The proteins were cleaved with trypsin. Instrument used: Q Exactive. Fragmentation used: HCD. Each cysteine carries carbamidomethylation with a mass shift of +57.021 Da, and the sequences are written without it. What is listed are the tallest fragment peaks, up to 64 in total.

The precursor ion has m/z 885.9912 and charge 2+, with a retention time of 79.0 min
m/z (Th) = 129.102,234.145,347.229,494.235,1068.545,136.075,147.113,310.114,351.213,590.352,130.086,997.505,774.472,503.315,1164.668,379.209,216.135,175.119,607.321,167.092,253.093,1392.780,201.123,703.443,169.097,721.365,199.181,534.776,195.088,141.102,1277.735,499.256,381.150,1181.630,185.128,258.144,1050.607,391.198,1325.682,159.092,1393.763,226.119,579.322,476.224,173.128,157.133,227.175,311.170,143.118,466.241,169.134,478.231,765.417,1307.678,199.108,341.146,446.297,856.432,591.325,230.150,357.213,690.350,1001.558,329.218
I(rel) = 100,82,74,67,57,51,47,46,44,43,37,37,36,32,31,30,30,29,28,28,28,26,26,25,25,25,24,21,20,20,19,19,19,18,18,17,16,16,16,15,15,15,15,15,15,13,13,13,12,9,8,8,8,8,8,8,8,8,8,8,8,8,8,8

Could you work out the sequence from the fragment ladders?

The 2+ precursor ion, m/z 885.9912, has neutral mass 1769.968 Da.

y series | from C-terminus | start H2O + H+ (19.018):
y1 147.113: +128.095 = K
y2 234.145: +87.032 = S
y3 347.229: +113.084 = L/I
y4 446.297: +99.068 = V
y5 503.315: +57.018 = G
y6 590.352: +87.037 = S
y7 703.443: +113.091 = L/I
y8 774.472: +71.029 = A
y10 1050.607: +276.135 = a gap that may be L/I + Y (this step gives no order)
y11 1164.668: +114.061 = N
y12 1277.735: +113.067 = L/I
y13 1392.780: +115.045 = D
From the final y ion to the whole peptide (MH+): 378.20 = a gap, not read here

b series | from N-terminus | start H+ (1.007):
b2 185.128: +184.121 = a gap that may be A + L/I (this step gives no order)
b4 379.209: +194.081 = a gap that may be G + H (this step gives no order)
b5 494.235: +115.026 = D
b6 607.321: +113.086 = L/I
b7 721.365: +114.044 = N
b9 997.505: +276.140 = a gap that may be L/I + Y (this step gives no order)
b10 1068.545: +71.040 = A
b11 1181.630: +113.085 = L/I
b13 1325.682: +144.052 = a gap that may be G + S (this step gives no order)

Partial sequence: {184.121}{194.081}DLN{276.140}ALSGVLSK. Each L may be isoleucine.

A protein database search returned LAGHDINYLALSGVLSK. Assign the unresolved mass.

- LA: calculated 184.121, observed 184.121
- GH: calculated 194.080, observed 194.081
- YL: calculated 276.147, observed 276.140
The peptide's calculated mass is 1769.968 Da.

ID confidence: confident
Interpreted peaks: y1-H2O 129.102; y1-NH3 130.086; Y immonium 136.075; y1 147.113; a2 157.133; int(GH-CO) 167.092; int(LS-CO) 173.128; b2 185.128; int(GH) 195.088; int(LS) 201.123; y2-H2O 216.135; y2 234.145; int(HD) 253.093; int(LSG) 258.144; int(GHD) 310.114; y3-H2O 329.218; y3 347.229; a4 351.213; int(LSGV) 357.213; b4 379.209; int(AGHD) 381.150; int(INY) 391.198; y4 446.297; a5 466.241; b5-H2O 476.224; b5 494.235; b9++ 499.256; y5 503.315; b10++ 534.776; a6 579.322; y6 590.352; b11++ 591.325; b6 607.321; y7 703.443; b7 721.365; y14++ 765.417; y8 774.472; b9 997.505; y10 1050.607; b10 1068.545; y11 1164.668; b11 1181.630; y12 1277.735; b13-H2O 1307.678; b13 1325.682; y13 1392.780